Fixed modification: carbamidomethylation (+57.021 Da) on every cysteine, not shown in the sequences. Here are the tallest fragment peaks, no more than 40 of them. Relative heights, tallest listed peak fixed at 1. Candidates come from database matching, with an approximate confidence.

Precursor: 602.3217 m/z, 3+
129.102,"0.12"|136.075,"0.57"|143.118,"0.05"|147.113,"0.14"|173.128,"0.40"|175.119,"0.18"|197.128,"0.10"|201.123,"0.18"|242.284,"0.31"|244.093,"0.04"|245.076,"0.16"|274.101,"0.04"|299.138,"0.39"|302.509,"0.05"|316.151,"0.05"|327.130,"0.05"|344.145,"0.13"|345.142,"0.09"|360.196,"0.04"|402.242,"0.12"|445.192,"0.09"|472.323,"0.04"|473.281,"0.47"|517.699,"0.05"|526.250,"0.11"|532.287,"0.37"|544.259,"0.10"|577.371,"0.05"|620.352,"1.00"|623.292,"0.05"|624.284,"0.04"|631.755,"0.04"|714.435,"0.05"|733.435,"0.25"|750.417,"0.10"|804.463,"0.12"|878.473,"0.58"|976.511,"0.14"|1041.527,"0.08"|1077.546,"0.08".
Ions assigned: 175.119 y1, 402.242 y3, 473.281 y4, 620.352 y5, 733.435 y6, 804.463 y7, 976.511 y9, 201.123 b2, 316.151 b3, 445.192 b4, 544.259 b5, 526.250 b5-H2O, 173.128 a2, 244.093 internal GDA, 245.076 internal DE, 274.101 internal TGD, 344.145 internal DEV, 345.142 internal ATGD
Peptide: SLDEVLATGDAIFAQVR
Confidence: 99%
Close rivals: none found
Elemental formula: C79H129N21O27; Theoretical neutral mass: 1803.9367 Da; Mass error: +3.6 ppm; Matched intensity: 52%; Bond coverage: 11 of 16; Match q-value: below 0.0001; Residues whose order the peaks leave open: S1-L2, L6-T8, G9-D10, Q15-V16

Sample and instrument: The sample was obtained from Nasonia vitripennis. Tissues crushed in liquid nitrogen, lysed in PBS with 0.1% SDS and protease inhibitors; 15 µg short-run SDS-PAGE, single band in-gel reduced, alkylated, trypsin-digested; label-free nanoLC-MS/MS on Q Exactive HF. Cleavage enzyme: trypsin. Analysis was carried out on Q Exactive HF.